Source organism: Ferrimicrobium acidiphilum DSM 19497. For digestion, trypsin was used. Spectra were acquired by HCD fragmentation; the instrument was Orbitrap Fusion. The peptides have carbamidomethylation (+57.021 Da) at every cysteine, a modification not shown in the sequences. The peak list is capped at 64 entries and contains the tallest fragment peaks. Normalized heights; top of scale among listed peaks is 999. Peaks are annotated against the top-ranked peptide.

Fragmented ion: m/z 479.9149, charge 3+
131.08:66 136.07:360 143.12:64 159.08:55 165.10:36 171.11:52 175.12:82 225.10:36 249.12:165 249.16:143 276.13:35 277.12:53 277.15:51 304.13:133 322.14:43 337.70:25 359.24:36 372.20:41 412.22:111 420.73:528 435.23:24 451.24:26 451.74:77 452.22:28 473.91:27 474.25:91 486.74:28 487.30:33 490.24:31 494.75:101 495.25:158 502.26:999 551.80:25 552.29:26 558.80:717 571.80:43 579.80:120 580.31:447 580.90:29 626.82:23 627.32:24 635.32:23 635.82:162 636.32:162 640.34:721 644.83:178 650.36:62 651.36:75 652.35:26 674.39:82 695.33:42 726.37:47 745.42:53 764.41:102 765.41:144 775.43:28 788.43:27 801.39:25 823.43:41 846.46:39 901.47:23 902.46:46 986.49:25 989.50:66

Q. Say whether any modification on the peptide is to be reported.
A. Negative.

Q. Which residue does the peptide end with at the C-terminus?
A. Residue: arginine (R).

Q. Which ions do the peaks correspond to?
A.
ion	m/z
y1	175.12
y4	490.24
y6++	372.20
y7++	420.73
y8++	502.26
y9++	558.80
y10++	640.34
b2	159.08
b3	322.14
b4	435.23
b6	695.33
y6-NH3	726.37
y7-NH3	823.43
y7-NH3++	412.22
y8-NH3	986.49
b3-H2O	304.13
a2	131.08
precursor-H2O+++	473.91
precursor-NH3+++	474.25
YI-CO internal	249.16
YI internal	277.15
imm Y	136.07

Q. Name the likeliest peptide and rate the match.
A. GTYIYPPRPSMR (high, 99%)

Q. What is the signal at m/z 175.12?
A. The signal at m/z 175.12 is annotated y1: the last residue (R), charge 1+.

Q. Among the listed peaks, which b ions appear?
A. b2, b3, b4 and b6.

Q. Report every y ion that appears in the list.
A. y1, y4, y6, y7, y8, y9 and y10.